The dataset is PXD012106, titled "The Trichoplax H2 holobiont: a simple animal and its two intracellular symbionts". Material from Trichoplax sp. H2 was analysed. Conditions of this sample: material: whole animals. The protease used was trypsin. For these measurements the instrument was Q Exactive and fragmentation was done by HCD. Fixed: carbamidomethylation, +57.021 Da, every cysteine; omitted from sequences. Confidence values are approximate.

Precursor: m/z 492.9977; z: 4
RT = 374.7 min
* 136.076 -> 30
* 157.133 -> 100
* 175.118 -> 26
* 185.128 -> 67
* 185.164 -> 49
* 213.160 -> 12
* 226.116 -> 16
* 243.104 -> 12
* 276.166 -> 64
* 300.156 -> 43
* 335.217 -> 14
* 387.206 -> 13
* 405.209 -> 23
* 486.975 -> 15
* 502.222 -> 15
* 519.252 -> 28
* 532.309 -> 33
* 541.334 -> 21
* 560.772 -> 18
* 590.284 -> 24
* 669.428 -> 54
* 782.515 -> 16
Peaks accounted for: 175.12 is y1 | 276.17 is y2 | 387.21 is b3-NH3 | 405.21 is y3 | 502.22 is b4-NH3 | 519.25 is b4 | 560.77 is b9-NH3^2 | 590.28 is y5
Peptide matches:
1) QKFDDFLKDLEANETR: 90%
Mods: none
Molecular formula: C86H133N23O30
Theoretical neutral mass: 1967.9589 Da
Error: +1.4 ppm
Share of listed intensity explained: 30%
Protein: SH3 domain-containing protein (TRIADDRAFT_59818, B3S6I6)
Position in protein: 1115-1130
Neutral mass: 1967.962 Da
Order not shown by the fragments: Q1-D4, D5-E11, A12-N13